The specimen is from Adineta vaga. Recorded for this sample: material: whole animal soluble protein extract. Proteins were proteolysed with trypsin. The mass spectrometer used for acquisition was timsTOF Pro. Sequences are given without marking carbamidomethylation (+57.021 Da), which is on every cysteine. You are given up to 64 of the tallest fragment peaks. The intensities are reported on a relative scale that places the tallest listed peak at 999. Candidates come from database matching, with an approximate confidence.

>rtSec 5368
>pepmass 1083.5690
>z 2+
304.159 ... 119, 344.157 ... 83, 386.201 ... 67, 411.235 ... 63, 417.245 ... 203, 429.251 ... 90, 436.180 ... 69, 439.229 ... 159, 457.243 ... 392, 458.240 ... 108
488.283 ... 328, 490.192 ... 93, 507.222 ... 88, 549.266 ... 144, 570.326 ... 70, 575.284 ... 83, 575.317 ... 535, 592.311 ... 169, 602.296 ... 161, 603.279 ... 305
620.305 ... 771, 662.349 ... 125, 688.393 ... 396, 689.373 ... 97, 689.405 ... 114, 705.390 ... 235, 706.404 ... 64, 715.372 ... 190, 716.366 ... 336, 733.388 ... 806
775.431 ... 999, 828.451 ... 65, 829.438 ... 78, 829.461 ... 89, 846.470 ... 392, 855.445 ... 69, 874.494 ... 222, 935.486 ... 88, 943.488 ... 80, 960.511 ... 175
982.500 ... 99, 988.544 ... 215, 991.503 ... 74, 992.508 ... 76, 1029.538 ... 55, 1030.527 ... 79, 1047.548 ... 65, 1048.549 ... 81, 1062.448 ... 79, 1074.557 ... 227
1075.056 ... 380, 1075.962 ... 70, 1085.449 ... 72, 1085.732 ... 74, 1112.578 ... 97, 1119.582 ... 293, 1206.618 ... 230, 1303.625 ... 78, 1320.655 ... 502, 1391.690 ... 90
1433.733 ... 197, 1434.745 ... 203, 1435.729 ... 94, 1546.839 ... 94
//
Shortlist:
1. ALNSAYILNSMNVSLSALER, probability 0.99
Modified residues: none
Molecular formula: C93H156N26O31S
Neutral mass: 2165.123 Da
Peak annotations: y2 at 304.16; b4 at 386.20; y3 at 417.25; internal NSAY at 436.18; b5-18 at 439.23; b5 at 457.24; y4 at 488.28; y5 at 575.32; a6 at 592.31; b6-18 at 602.30; b6-17 at 603.28; b6 at 620.31; y6 at 688.39; a7 at 705.39; b7-18 at 715.37; b7-17 at 716.37; b7 at 733.39; y7 at 775.43; b8-18 at 828.45; b8-17 at 829.44; b8 at 846.47; y15(2+) at 855.45; y8 at 874.49; b9-17 at 943.49; b9 at 960.51; y18-18(2+) at 982.50; y9 at 988.54; y18(2+) at 991.50; b10-18 at 1029.54; b10-17 at 1030.53; b10 at 1047.55; b10 isotope at 1048.55; precursor-18(2+) at 1074.56; precursor-17(2+) at 1075.06; y10 at 1119.58; y11 at 1206.62; y12-17 at 1303.63; y12 at 1320.66; b13 at 1391.69; y13 at 1433.73; y13 isotope at 1434.75; y14 at 1546.84